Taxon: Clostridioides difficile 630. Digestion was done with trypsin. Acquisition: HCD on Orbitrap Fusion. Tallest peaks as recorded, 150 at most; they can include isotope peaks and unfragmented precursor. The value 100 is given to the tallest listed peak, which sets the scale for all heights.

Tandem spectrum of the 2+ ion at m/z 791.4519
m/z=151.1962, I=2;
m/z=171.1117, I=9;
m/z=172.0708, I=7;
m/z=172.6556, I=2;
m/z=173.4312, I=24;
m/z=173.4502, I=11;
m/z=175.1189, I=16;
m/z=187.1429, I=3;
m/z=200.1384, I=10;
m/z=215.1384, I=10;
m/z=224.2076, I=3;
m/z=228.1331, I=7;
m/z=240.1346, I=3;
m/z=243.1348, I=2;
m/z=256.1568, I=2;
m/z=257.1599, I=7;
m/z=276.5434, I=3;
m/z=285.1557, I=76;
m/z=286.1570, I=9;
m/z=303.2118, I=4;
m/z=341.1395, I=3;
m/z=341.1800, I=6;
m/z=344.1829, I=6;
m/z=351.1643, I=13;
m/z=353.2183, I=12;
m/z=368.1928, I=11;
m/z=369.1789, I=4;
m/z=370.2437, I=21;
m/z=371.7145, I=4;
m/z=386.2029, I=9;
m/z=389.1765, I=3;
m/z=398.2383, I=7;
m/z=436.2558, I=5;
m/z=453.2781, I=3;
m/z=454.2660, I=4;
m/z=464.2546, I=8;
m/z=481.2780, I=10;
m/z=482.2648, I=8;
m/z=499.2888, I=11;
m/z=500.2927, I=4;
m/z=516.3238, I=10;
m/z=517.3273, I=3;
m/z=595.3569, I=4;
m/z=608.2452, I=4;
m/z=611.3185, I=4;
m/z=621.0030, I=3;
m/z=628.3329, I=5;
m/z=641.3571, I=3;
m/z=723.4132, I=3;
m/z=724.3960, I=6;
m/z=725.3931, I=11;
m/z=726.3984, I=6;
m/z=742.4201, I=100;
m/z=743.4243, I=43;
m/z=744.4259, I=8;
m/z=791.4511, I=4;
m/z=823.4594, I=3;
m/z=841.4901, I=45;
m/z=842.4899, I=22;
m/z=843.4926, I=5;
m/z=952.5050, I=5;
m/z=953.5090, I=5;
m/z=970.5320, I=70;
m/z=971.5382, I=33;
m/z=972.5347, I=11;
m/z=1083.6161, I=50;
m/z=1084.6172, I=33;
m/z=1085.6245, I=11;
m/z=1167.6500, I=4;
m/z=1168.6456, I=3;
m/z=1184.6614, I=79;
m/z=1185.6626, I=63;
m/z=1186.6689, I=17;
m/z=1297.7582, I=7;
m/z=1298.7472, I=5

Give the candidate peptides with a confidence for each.
IGNITLEVPENVKR
Match confidence: almost certain

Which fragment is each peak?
[(171.1117, "b2"), (172.0708, "int. GN"), (175.1189, "y1"), (187.1429, "int. IT-CO"), (200.1384, "int. NI-CO"), (215.1384, "int. IT"), (228.1331, "int. NI"), (243.1348, "int. LE"), (257.1599, "a3"), (285.1557, "b3"), (286.1570, "b3 M+1"), (303.2118, "y2"), (344.1829, "int. TLE"), (370.2437, "a4"), (386.2029, "int. GNIT"), (398.2383, "b4"), (481.2780, "b5-H2O"), (482.2648, "b5-NH3"), (499.2888, "b5"), (500.2927, "b5 M+1"), (516.3238, "y4"), (517.3273, "y4 M+1"), (725.3931, "y6-NH3"), (726.3984, "y6-NH3 M+1"), (742.4201, "y6"), (743.4243, "y6 M+1"), (744.4259, "y6 M+2"), (791.4511, "p++"), (823.4594, "b8-NH3"), (841.4901, "y7"), (842.4899, "y7 M+1"), (843.4926, "y7 M+2"), (953.5090, "y8-NH3"), (970.5320, "y8"), (971.5382, "y8 M+1"), (972.5347, "y8 M+2"), (1083.6161, "y9"), (1084.6172, "y9 M+1"), (1085.6245, "y9 M+2"), (1184.6614, "y10"), (1185.6626, "y10 M+1"), (1186.6689, "y10 M+2"), (1297.7582, "y11")]

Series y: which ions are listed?
y1, y2, y4, y6, y7, y8, y9, y10 and y11.

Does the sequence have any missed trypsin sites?
1 left uncut: after K13.